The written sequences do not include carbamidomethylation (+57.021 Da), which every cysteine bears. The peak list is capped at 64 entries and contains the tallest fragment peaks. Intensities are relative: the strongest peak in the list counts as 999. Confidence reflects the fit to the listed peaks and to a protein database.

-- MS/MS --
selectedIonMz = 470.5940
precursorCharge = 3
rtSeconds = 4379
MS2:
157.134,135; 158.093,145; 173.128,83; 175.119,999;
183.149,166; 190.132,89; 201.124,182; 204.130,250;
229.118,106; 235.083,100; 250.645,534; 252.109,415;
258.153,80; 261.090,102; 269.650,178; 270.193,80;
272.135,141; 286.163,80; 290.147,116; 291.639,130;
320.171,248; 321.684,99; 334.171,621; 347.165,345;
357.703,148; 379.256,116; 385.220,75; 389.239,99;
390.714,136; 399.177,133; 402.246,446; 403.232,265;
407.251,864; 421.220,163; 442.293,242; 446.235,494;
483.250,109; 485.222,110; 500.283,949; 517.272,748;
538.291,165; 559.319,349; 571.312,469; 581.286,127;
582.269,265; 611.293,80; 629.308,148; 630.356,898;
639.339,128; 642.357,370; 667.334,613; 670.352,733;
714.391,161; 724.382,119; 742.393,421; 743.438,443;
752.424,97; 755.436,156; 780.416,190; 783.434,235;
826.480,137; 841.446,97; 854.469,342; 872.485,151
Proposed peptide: RLHMELIDLNR (high, 99%)
Mods: none; Elemental formula: C60H104N20O17S; Monoisotopic mass: 1408.7609 Da; Bonds covered: 8 of 10; Protein match: 4-hydroxy-tetrahydrodipicolinate synthase (dapA, Q1LPH2); Protein's organism: Cupriavidus metallidurans; Precursor neutral mass: 1408.760 Da
Identified fragments: 175.119 y1, 402.246 y3, 517.272 y4, 630.356 y5, 743.438 y6, 872.485 y7, 270.193 b2, 407.251 b3, 204.130 b3^2+, 538.291 b4, 269.650 b4^2+, 667.334 b5, 334.171 b5^2+, 780.416 b6, 390.714 b6^2+, 158.093 y1-NH3, 272.135 y2-NH3, 385.220 y3-NH3, 854.469 y7-H2O, 389.239 b3-H2O, 379.256 a3, 639.339 a5, 752.424 a6, 201.124 internal-ID-CO, 229.118 internal-ID, 261.090 internal-ME

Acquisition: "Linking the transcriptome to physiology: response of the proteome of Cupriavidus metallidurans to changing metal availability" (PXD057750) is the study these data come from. The biological source of the sample is Cupriavidus metallidurans CH34. Conditions of this sample: medium: Tris-buffered mineral salt medium with sodium gluconate. Protein cleavage by trypsin. Fragmentation was carried out by HCD, with Orbitrap Exploris 480 as the instrument.